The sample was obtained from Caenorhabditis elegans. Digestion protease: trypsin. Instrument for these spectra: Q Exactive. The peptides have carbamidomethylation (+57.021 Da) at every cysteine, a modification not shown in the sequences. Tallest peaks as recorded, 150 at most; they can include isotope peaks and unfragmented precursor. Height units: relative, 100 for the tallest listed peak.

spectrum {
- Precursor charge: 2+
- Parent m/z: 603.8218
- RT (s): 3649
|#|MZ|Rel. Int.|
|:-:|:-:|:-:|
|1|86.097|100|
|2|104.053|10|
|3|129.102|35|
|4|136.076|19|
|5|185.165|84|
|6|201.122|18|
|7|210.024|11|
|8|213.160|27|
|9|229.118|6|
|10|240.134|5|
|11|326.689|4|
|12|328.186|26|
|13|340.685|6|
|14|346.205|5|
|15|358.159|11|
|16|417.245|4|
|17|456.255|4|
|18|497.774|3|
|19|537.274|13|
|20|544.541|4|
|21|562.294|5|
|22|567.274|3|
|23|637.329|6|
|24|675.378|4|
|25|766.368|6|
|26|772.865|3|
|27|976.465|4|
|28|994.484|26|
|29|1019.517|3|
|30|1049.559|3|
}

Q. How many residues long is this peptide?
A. 10 residues long.

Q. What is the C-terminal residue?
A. The residue is alanine (A).

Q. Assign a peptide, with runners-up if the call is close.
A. LVDIEYQQKA
Probability correct: 99%
Competing matches: n/a

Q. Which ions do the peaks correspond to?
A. imm L/I at 86.097, a2 at 185.165, b2 at 213.160, b3 at 328.186, y8 at 994.484, imm Y at 136.076, y2-NH3 at 201.122, internal DIE at 358.159, y6 at 766.368, internal DI at 229.118, y5 at 637.329, y3 at 346.205, y4-H2O at 456.255, y8-H2O at 976.465

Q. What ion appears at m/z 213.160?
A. m/z 213.160 is assigned as b2, that is, the first 2 residues (LV), charge 1+.

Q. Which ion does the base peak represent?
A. mz=86.097; ion=imm L/I; description=the immonium ion of leucine or isoleucine

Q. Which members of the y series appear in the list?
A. y3, y5, y6 and y8.

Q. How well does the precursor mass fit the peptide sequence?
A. Expected m/z 603.8219; deviation -0.1 ppm.